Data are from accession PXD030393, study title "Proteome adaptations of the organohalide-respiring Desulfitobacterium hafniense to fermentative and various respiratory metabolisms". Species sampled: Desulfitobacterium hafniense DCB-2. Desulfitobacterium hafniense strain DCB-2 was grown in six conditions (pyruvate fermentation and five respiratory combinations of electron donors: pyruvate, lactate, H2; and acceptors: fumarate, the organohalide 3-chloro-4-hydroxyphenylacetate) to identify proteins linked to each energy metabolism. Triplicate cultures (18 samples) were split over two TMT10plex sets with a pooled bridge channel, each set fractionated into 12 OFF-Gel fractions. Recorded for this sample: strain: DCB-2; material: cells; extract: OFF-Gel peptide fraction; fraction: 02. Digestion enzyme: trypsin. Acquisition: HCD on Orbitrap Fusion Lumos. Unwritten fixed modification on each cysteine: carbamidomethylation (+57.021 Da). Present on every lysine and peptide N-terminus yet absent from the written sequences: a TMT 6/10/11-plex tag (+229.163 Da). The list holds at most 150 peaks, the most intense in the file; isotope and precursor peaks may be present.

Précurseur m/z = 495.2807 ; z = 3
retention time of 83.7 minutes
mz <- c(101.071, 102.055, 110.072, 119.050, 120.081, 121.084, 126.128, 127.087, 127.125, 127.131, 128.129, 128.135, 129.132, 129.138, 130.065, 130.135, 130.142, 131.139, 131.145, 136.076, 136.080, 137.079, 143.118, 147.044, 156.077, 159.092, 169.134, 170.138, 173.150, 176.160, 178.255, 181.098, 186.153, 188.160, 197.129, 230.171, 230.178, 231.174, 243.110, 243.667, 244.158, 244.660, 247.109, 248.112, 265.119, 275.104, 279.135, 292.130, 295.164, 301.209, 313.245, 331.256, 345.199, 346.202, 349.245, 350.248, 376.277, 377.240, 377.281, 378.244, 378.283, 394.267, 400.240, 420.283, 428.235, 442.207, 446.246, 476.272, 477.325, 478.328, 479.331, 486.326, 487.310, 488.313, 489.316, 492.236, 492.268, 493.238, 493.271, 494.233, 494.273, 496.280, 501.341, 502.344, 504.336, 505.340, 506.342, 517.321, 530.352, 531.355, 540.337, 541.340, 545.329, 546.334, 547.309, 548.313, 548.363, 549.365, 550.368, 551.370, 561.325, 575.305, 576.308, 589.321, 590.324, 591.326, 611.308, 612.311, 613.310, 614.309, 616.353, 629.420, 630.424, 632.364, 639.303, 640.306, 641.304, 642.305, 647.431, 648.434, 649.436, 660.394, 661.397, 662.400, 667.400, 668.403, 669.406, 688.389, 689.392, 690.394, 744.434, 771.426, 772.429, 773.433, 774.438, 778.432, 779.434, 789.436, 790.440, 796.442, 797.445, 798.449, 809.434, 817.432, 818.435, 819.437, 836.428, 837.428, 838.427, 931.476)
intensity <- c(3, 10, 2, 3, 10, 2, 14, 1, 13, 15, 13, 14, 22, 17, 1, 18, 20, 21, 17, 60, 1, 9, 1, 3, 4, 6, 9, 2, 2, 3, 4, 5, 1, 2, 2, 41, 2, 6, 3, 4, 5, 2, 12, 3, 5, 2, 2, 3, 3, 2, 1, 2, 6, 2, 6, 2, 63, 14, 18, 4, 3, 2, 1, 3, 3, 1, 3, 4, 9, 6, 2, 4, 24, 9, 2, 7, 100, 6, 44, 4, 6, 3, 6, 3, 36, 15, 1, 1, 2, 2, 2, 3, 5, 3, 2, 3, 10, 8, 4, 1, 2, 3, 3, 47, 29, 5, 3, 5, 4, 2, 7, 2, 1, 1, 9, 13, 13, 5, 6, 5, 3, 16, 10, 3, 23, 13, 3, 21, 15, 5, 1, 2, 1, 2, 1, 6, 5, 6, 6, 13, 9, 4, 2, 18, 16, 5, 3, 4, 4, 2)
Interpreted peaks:
mz,ion
376.277,y1
504.336,y2
667.400,y3
796.442,y4
377.240,b1
492.268,b2
589.321,b3
688.389,b4
817.432,b5
486.326,y2-H2O
487.310,y2-NH3
244.158,y2-NH3(2+)
778.432,y4-H2O
349.245,a1
561.325,a3
660.394,a4
789.436,a5
169.134,internal PV-CO
197.129,internal PV
292.130,internal YQ
101.071,immonium Q
102.055,immonium E
120.081,immonium F
136.076,immonium Y
230.171,cleaved tag
126.128,tag reporter
127.125,tag reporter
127.131,tag reporter
128.129,tag reporter
128.135,tag reporter
129.132,tag reporter
129.138,tag reporter
130.135,tag reporter
130.142,tag reporter
131.139,tag reporter
131.145,tag reporter
121.084,immonium F iso1
137.079,immonium Y iso1
170.138,internal PV-CO iso1
231.174,cleaved tag iso1
244.660,y2-NH3(2+) iso1
350.248,a1 iso1
377.281,y1 iso1
378.244,b1 iso1
378.283,y1 iso2
488.313,y2-NH3 iso1
489.316,y2-NH3 iso2
493.271,b2 iso1
494.273,b2 iso2
505.340,y2 iso1
506.342,y2 iso2
590.324,b3 iso1
591.326,b3 iso2
661.397,a4 iso1
662.400,a4 iso2
668.403,y3 iso1
669.406,y3 iso2
689.392,b4 iso1
690.394,b4 iso2
779.434,y4-H2O iso1
790.440,a5 iso1
797.445,y4 iso1
798.449,y4 iso2
818.435,b5 iso1
819.437,b5 iso2
Top hit: FDPVEYQK [99%]
Modified residues: only the fixed ones
Formula: C64[13C]8H108N12[15N]2O19
Calculated monoisotopic mass: 1482.8124 Da
Precursor mass error: +5.3 ppm
Share of listed intensity explained: 76%
Bond coverage: 7 of 7
From protein: Methyltransferase type 12 (Dhaf_4464, B8FVR5)
Species: Desulfitobacterium hafniense
Measured neutral mass: 1482.820 Da
Order not fixed by the main ion series: none